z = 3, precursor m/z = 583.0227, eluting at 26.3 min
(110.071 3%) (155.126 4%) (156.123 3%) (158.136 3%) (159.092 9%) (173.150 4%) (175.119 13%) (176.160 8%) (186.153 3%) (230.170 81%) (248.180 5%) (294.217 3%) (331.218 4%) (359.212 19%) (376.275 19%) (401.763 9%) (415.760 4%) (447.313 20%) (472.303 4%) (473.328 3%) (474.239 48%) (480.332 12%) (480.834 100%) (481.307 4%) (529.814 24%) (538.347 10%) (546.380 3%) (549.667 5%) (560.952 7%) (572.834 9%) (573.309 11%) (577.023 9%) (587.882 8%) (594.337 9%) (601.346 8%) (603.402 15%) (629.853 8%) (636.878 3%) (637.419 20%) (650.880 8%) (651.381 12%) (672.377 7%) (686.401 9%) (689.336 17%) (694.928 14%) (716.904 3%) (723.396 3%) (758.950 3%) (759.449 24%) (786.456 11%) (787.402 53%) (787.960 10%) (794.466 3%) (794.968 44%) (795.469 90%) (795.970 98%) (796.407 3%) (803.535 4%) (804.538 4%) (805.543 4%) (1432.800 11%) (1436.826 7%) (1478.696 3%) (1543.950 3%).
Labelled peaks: 376.28 = y1; 447.31 = y2; 546.38 = y3; 603.40 = y4; 480.83 = y5²⁺; 538.35 = y6²⁺; 587.88 = y7²⁺; 637.42 = y8²⁺; 694.93 = y9²⁺; 359.21 = b1; 474.24 = b2; 573.31 = b3; 672.38 = b4; 787.40 = b5; 572.83 = b6²⁺; 601.35 = b7²⁺; 650.88 = b8²⁺; 686.40 = b9²⁺; 331.22 = a1; 577.02 = precursor-H2O³⁺; 230.17 = tag ion; 651.38 = b8²⁺ 13C
Candidate peptides:
- (tmt)-EDVVDK(tmt)GVAK(tmt), 0.99
Formula: C69[13C]12H138N15[15N]3O23 | Explained intensity: 50% | Cleavages seen: 9 of 9 | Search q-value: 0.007 | Termini: one end was not made by the enzyme | Residues the ladder does not order: none

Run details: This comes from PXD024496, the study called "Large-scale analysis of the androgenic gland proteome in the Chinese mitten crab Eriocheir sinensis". The sample material stems from Eriocheir sinensis. Sample details: material: androgenic gland. Proteins were subjected to digestion with trypsin. Acquisition: HCD on Q Exactive HF.